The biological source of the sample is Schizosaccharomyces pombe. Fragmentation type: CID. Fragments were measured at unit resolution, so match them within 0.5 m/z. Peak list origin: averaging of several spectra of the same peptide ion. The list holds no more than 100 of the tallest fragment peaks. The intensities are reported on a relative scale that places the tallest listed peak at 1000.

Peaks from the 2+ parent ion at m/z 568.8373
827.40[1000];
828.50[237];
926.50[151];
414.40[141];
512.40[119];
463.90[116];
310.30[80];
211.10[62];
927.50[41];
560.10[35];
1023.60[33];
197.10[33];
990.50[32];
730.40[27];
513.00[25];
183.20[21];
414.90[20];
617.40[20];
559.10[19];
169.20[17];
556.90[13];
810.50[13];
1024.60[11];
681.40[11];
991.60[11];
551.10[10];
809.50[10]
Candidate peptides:
#1 IPVPLNNLEK | high, 99%
PTMs: none | Theoretical neutral mass: 1135.6601 Da | Bond coverage: 4 of 9 | Taxon: Schizosaccharomyces pombe | Order not fixed by the main ion series: P4-E9
Peak labels: 827.40: y7+; 414.40: y7++; 926.50: y8+; 463.90: y8++; 1023.60: y9+; 512.40: y9++; 211.10: b2+; 310.30: b3+; 990.50: b9+; 183.20: a2+; 828.50: y7+ isotope; 927.50: y8+ isotope; 991.60: b9+ isotope; 1024.60: y9+ isotope